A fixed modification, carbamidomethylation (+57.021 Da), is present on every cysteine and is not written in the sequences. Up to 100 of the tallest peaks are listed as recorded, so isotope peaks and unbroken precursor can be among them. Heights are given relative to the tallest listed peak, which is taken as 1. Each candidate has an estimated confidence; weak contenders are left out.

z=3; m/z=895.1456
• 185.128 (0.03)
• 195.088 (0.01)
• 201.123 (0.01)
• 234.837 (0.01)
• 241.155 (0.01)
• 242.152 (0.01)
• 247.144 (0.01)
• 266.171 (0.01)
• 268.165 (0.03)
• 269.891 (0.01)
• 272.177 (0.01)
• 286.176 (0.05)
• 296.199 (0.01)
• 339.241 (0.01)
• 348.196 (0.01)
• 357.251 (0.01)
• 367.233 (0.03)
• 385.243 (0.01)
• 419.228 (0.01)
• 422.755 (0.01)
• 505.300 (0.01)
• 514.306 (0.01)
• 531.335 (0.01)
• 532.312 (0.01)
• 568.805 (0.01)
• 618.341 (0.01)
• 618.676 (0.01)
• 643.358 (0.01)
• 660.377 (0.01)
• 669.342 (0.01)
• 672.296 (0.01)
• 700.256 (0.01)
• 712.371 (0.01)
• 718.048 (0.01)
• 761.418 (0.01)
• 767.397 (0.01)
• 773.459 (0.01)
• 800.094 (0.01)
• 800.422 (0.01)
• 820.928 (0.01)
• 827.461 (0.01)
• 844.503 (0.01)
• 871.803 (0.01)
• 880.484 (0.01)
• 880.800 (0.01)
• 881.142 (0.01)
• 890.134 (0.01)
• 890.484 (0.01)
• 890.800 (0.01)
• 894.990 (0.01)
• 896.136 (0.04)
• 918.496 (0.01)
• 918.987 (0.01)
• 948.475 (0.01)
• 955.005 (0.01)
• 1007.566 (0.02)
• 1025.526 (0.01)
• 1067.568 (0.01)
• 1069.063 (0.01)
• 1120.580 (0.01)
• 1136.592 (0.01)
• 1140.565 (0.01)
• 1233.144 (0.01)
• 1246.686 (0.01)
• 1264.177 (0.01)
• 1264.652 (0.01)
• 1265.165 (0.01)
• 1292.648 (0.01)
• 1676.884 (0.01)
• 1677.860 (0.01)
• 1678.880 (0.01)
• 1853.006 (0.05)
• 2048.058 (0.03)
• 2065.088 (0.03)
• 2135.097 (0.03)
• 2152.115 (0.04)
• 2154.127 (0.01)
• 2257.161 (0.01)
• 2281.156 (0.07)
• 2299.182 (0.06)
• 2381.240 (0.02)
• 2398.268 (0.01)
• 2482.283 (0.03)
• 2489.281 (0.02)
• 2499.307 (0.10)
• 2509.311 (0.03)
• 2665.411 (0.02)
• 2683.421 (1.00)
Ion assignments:
531.335 → y4
266.171 → y4 2+
660.377 → y5 +E
773.459 → y6 +I
844.503 → y7 +A
422.755 → y7 2+
1007.566 → y8 +Y
1136.592 → y9 +E
568.805 → y9 2+
618.341 → y10 2+ +V
1853.006 → y15
2065.088 → y17 +PD
2152.115 → y18 +S
2299.182 → y19 +F
2398.268 → y20 +V
800.094 → y20 3+
2499.307 → y21 +T
185.128 → b2 +AI
286.176 → b3 +T
385.243 → b4 +V
532.312 → b5 +F
1676.884 → b15
2509.311 → b22
643.358 → y5-NH3
918.496 → y15-NH3 2+
2048.058 → y17-NH3
1067.568 → y18-H2O 2+
2281.156 → y19-H2O
2381.240 → y20-NH3
2482.283 → y21-NH3
268.165 → b3-H2O
367.233 → b4-H2O
514.306 → b5-H2O
2135.097 → b19-H2O
357.251 → a4
2683.421 → parent
201.123 → int(TV)
247.144 → int(VF)
800.422 → y20 3+ isotope
Leading candidate: AITVFSPDGRLYQVEYAIETVRR 0.90
Mods: none; Chemical formula: C121H191N33O36; Mass error: +0.8 ppm; Backbone bonds with an ion: 14 of 22; Protein: Proteasome subunit alpha (psmA1, A0A060HMB0); Protein's organism: Nitrososphaera viennensis; Precursor neutral mass: 2682.415 Da; Order taken from the database: A1-I2, P7-D8, G9-Q13, T20-R22

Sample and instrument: Sample source (organism): Nitrososphaera viennensis EN76. Conditions of this sample: strain: EN76; material: cells; treatment: copper limitation (TETA chelator); time: 13 days; extract: TRIzol protein extract. The peptides result from digestion with trypsin. Spectra were acquired on Q Exactive Plus. The software merged each recognised isotope cluster into one peak at charge 1.